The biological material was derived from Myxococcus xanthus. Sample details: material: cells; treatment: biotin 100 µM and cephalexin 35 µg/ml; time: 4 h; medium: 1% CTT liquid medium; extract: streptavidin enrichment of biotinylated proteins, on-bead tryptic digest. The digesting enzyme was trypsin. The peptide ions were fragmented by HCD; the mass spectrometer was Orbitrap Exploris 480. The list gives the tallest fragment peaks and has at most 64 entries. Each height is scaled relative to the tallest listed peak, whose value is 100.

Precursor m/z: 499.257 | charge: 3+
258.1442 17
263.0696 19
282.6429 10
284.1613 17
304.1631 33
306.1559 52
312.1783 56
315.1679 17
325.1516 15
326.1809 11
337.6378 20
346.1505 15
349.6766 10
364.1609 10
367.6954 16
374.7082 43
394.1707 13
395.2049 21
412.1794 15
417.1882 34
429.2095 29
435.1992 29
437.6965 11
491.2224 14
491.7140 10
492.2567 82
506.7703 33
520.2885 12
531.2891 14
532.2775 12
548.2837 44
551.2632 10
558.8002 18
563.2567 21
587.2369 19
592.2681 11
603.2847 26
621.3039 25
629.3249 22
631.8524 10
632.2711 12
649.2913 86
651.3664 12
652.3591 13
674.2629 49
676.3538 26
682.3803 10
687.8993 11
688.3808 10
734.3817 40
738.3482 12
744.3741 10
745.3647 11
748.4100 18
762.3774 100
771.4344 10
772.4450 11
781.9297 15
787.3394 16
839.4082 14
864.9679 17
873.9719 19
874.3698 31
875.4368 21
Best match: KDGQYGLIEPHAPA
Confidence: almost certain
Other possibilities: none found
PTMs: none; Share of listed intensity explained: 42%; Cleavages seen: 8 of 13; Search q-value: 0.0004; Observed mass: 1494.749 Da
Peak annotations:
258.1442 17 y3
263.0696 19 ?
282.6429 10 ?
284.1613 17 ?
304.1631 33 ?
306.1559 52 int PHA
312.1783 56 ?
315.1679 17 ?
325.1516 15 b6²⁺
326.1809 11 ?
337.6378 20 ?
346.1505 15 int EPH-H2O
349.6766 10 ?
364.1609 10 int EPH
367.6954 16 y7²⁺
374.7082 43 ?
394.1707 13 ?
395.2049 21 y4
412.1794 15 b4-NH3
417.1882 34 ?
429.2095 29 b4
435.1992 29 int EPHA
437.6965 11 ?
491.2224 14 ?
491.7140 10 ?
492.2567 82 y5
506.7703 33 ?
520.2885 12 ?
531.2891 14 ?
532.2775 12 ?
548.2837 44 ?
551.2632 10 ?
558.8002 18 ?
563.2567 21 ?
587.2369 19 ?
592.2681 11 b5
603.2847 26 y6-H2O
621.3039 25 y6
629.3249 22 ?
631.8524 10 ?
632.2711 12 b6-NH3
649.2913 86 b6
651.3664 12 ?
652.3591 13 ?
674.2629 49 ?
676.3538 26 ?
682.3803 10 ?
687.8993 11 ?
688.3808 10 ?
734.3817 40 y7
738.3482 12 ?
744.3741 10 b7-H2O
745.3647 11 b7-NH3
748.4100 18 ?
762.3774 100 b7
771.4344 10 ?
772.4450 11 ?
781.9297 15 ?
787.3394 16 ?
839.4082 14 ?
864.9679 17 ?
873.9719 19 ?
874.3698 31 ?
875.4368 21 ?